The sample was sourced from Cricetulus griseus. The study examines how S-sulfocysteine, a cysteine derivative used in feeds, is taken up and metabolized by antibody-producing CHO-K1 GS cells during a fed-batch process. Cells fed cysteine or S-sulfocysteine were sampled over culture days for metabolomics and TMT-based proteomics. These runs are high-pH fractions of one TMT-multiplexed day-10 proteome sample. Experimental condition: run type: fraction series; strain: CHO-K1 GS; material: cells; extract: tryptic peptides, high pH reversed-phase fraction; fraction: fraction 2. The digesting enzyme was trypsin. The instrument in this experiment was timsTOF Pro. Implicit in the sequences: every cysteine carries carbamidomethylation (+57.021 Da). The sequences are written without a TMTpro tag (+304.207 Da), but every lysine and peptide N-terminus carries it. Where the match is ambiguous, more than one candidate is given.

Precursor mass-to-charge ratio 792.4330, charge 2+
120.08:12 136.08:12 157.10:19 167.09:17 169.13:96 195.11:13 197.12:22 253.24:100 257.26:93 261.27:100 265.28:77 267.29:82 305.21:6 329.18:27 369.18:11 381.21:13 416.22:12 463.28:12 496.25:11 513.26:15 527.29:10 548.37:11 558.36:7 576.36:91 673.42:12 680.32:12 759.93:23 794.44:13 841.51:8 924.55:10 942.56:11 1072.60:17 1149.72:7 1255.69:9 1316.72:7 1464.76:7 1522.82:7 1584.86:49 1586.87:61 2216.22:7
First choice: ASLPPATEPSPVN [near certain, 99%]
Formula: C64[13C]7H115N15[15N]2O23
Mass error: -0.8 ppm
Share of listed intensity explained: 21%
Backbone bonds with an ion: 8 of 12
Protein: p21-activated protein kinase-interacting protein 1 (Pak1ip1, G3HST8)
Protein positions: 311-323
Neutral mass: 1582.851 Da
Stretches of unproven order: A1-S2, P5-A6, P11-N13
Identified fragments:
120.08 12 ?
136.08 12 ?
157.10 19 ?
167.09 17 ?
169.13 96 ?
195.11 13 ?
197.12 22 ?
253.24 100 ?
257.26 93 ?
261.27 100 ?
265.28 77 ?
267.29 82 ?
305.21 6 intact tag
329.18 27 y3
369.18 11 ?
381.21 13 ?
416.22 12 y4
463.28 12 b2
496.25 11 ?
513.26 15 y5
527.29 10 ?
548.37 11 a3
558.36 7 b3-H2O
576.36 91 b3
673.42 12 b4
680.32 12 ?
759.93 23 ?
794.44 13 ?
841.51 8 b6
924.55 10 b7-H2O
942.56 11 b7
1072.60 17 ?
1149.72 7 ?
1255.69 9 b10
1316.72 7 ?
1464.76 7 ?
1522.82 7 ?
1584.86 49 ?
1586.87 61 ?
2216.22 7 ?